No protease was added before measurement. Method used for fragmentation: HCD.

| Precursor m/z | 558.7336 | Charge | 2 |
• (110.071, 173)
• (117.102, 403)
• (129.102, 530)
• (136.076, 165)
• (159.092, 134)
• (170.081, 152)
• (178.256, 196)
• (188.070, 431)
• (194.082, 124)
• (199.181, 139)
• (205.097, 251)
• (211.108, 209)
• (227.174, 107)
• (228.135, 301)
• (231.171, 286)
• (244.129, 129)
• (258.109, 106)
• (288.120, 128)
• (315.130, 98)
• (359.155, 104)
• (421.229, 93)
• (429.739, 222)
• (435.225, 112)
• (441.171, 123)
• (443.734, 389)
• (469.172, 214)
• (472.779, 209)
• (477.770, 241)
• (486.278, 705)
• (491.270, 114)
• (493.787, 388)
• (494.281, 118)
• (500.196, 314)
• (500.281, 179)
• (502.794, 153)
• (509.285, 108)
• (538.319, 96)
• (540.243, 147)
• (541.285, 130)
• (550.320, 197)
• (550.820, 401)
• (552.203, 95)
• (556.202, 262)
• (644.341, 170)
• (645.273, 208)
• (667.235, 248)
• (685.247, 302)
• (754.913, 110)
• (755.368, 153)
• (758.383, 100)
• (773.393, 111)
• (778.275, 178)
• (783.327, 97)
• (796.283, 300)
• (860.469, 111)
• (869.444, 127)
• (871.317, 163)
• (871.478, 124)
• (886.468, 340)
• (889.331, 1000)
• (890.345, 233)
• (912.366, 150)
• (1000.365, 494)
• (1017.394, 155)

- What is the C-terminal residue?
  W (tryptophan).

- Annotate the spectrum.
  imm(H) at 110.071, imm(W) at 159.092, y1 at 205.097, b2-NH3 at 211.108, b2 at 228.135, int ESHS at 441.171, y8-H2O++ at 500.196, b7 at 783.327, y7-H2O at 871.317, y7 at 889.331, b8 at 912.366, y8-NH3 at 1000.365, y8 at 1017.394

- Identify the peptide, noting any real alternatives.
  1) VQDESHSEW (0.99)